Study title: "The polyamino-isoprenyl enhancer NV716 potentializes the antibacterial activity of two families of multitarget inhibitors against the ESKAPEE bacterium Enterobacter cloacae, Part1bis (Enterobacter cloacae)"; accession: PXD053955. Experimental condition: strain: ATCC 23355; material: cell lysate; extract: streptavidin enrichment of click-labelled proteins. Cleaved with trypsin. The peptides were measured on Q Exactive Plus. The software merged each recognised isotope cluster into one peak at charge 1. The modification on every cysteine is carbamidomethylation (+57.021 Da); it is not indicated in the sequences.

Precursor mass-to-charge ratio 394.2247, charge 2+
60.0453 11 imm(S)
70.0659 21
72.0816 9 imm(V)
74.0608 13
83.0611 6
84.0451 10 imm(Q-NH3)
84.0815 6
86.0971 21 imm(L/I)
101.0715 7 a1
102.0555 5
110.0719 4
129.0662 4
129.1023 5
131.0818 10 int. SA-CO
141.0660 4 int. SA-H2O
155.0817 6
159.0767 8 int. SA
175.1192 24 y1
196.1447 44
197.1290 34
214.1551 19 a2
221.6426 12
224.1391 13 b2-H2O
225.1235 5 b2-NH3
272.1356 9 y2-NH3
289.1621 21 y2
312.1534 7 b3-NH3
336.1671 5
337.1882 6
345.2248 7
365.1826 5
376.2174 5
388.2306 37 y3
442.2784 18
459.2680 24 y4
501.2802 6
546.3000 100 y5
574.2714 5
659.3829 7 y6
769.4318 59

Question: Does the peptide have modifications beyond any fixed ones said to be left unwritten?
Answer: Nope.

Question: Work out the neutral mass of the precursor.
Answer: A neutral mass of 786.435 Da follows from (m/z − 1.00728) × 2.

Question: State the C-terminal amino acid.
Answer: Arginine, i.e. R.

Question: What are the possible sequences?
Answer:
1) QLSAVNR [99%]

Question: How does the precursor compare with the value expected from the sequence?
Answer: From the calculated m/z, 394.2247, an error of +0.1 ppm follows.